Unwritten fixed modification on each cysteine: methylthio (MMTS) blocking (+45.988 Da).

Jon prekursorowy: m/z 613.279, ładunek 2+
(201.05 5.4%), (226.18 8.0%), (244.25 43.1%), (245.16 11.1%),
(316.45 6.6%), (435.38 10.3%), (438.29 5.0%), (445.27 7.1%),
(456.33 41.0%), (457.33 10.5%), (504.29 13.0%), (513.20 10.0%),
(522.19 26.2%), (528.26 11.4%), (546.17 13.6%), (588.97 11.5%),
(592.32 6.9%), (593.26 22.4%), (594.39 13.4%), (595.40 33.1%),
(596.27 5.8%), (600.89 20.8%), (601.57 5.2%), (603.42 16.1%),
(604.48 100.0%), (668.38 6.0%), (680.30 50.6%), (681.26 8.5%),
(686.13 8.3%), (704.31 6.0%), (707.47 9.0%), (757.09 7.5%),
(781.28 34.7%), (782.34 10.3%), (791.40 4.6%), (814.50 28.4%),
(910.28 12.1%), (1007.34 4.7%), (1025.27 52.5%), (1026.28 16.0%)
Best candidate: SLDETSASNSSK
P(correct): 99%
Formula: C47H80N14O24
Theoretical neutral mass: 1224.5470 Da
Matched intensity: 57%
Cleavages seen: 7 of 11
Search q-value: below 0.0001
Protein: Nuclear pore complex protein Nup98-Nup96 (BEMITA_LOCUS4646, A0A9P0F2D6)
Assigned peaks: 522.19 y5; 593.26 y6; 680.30 y7; 781.28 y8; 910.28 y9; 1025.27 y10; 513.20 y10(2+); 201.05 b2; 445.27 b4; 546.17 b5; 704.31 b7; 791.40 b8; 1007.34 y10-H2O; 528.26 b5-H2O; 504.29 y10-H2O(2+) or y5-H2O; 604.48 p-H2O(2+); 681.26 y7 isotope; 782.34 y8 isotope; 1026.28 y10 isotope

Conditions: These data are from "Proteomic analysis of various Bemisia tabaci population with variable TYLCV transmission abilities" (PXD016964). Source organism: Bemisia tabaci. The sample: material: whole adult insects; medium: cotton seedlings. Digestion: trypsin. Spectra were acquired on LTQ Orbitrap Velos. Fragment m/z values are accurate only to about 0.5.